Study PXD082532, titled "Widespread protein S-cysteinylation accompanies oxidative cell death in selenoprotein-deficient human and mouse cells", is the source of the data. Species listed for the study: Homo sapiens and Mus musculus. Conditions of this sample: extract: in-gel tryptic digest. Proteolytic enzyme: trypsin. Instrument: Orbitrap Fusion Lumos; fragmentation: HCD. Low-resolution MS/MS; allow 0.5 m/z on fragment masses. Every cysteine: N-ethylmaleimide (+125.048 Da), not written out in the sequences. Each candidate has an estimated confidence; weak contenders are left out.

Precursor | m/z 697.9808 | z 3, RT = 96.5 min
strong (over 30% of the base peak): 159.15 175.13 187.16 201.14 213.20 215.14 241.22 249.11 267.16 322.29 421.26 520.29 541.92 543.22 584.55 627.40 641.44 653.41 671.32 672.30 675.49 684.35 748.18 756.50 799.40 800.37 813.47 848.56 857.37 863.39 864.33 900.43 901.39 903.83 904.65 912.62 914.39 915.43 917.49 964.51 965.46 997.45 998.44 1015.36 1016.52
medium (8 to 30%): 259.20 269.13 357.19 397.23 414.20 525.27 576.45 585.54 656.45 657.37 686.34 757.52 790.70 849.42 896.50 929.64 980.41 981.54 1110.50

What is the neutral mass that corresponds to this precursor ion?
2090.921 Da, the result of (m/z minus 1.00728) times 3.

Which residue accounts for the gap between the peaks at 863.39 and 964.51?
Delta = 101.12; match: threonine (T) (residue mass 101.05).

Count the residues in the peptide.
Its length is 16 residues.

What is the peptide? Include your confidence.
(+42.01)-SHFEQWGTLTDCVVM(+15.99)R
Posterior probability: 90%
Other candidates: -

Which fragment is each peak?
175.13 [y1 +R] | 322.29 [y2 +M(+15.99)] | 421.26 [y3 +V] | 520.29 [y4 +V] | 863.39 [y6 +DC] | 964.51 [y7 +T] | 267.16 [b2 +(+42.01)-SH] | 414.20 [b3 +F] | 543.22 [b4 +E] | 671.32 [b5 +Q] | 857.37 [b6 +W] | 914.39 [b7 +G] | 1015.36 [b8 +T] | 249.11 [b2-H2O] | 525.27 [b4-H2O] | 1110.50 [b9-H2O] | 159.15 [imm. W] | 864.33 [y6 13C] | 915.43 [b7 13C] | 965.46 [y7 13C]

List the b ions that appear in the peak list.
b2, b3, b4, b5, b6, b7 and b8.

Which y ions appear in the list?
y1, y2, y3, y4, y6 and y7.